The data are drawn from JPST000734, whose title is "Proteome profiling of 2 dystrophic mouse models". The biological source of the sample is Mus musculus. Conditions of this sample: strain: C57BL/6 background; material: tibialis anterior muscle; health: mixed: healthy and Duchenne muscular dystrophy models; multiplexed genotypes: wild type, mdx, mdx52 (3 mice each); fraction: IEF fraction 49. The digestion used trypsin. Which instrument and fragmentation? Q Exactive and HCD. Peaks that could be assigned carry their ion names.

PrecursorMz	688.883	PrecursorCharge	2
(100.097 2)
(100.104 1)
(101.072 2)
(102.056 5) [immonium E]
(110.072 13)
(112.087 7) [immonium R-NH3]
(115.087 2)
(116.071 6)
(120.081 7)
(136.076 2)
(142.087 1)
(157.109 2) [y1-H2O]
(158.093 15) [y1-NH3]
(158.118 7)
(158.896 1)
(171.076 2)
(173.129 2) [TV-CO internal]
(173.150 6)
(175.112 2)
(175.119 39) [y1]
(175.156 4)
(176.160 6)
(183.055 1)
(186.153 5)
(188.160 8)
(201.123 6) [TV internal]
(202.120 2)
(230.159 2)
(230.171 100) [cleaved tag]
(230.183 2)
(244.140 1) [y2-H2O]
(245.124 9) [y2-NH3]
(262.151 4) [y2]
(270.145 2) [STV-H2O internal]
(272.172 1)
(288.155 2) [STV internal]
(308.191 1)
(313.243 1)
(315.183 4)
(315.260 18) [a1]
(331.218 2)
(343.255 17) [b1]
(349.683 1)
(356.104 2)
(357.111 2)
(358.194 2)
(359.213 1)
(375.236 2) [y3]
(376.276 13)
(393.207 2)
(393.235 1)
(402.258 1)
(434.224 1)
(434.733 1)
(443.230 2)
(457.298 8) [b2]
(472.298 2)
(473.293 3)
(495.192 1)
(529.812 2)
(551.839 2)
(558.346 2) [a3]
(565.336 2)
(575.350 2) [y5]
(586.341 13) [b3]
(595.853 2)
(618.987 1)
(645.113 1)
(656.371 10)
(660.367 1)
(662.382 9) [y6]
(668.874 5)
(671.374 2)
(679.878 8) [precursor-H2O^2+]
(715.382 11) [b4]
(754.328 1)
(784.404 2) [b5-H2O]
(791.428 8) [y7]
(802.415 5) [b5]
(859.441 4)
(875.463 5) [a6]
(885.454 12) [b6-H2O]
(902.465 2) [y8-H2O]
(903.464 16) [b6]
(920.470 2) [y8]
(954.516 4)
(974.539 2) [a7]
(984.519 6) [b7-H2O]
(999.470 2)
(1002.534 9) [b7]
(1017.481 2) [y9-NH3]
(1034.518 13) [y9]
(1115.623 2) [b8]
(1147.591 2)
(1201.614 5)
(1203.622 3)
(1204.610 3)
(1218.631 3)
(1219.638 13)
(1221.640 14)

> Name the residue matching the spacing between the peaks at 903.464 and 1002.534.
They sit 99.070 apart, and that matches valine (V) (residue mass 99.068).

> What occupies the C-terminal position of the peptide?
Arginine (R)

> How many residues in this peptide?
10 residues.

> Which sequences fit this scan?
1) [+229.1629]-INEESTVISR (0.99)

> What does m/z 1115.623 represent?
The annotation at m/z 1115.623 is b8, which stands for the first 8 residues (INEESTVI), charge 1+.

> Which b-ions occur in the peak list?
b1, b2, b3, b4, b5, b6, b7 and b8.

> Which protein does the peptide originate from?
UDP-glucose:glycoprotein glucosyltransferase 1 (Uggt2, E9Q4X2), residues 772 to 781.

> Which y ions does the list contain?
y1, y2, y3, y5, y6, y7, y8 and y9.